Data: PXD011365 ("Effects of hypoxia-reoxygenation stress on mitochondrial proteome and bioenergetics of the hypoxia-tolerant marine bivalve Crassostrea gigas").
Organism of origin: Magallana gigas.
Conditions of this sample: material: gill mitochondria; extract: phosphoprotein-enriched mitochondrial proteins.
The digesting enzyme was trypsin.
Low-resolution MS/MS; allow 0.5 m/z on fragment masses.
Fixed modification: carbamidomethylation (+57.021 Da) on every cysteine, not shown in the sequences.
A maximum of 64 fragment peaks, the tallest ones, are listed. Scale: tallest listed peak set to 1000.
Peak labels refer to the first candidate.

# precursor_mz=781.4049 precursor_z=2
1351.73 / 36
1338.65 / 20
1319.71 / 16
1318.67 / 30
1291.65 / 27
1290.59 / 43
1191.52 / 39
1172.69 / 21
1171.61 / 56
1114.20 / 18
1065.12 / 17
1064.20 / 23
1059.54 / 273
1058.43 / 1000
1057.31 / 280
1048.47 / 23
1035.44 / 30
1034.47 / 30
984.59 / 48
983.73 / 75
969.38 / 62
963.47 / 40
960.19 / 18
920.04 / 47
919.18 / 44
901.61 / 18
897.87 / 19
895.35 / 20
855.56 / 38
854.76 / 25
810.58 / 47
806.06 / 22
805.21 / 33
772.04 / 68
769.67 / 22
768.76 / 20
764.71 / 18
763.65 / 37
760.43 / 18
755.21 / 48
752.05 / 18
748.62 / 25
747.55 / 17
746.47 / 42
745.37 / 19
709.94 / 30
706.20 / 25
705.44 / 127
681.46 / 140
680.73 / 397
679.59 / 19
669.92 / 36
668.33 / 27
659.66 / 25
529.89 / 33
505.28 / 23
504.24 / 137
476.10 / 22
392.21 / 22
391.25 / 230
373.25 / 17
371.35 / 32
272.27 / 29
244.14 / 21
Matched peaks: 272.27 -> y2 +PR, 371.35 -> y3 +V, 746.47 -> y6 +FEV, 1058.43 -> y9 +PTN, 529.89 -> y9(2+), 1171.61 -> y10 +I, 1318.67 -> y11 +F, 244.14 -> b2 +NE, 391.25 -> b3 +F, 504.24 -> b4 +I, 963.47 -> b8, 1191.52 -> b10 +EV, 1290.59 -> b11 +V, 392.21 -> b3 isotope, 505.28 -> b4 isotope, 747.55 -> y6 isotope, 1059.54 -> y9 isotope, 1172.69 -> y10 isotope, 1291.65 -> b11 isotope, 1319.71 -> y11 isotope
Candidates:
- NEFIPTNFEVVPR (0.99)
Mods: none | Elemental formula: C72H108N18O21 | Monoisotopic mass: 1560.7936 Da | Precursor mass error: +1.0 ppm | Matched intensity: 50% | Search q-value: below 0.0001 | Neutral mass: 1560.795 Da | Residues whose order the peaks leave open: N1-E2, P5-N7, E9-V10, P12-R13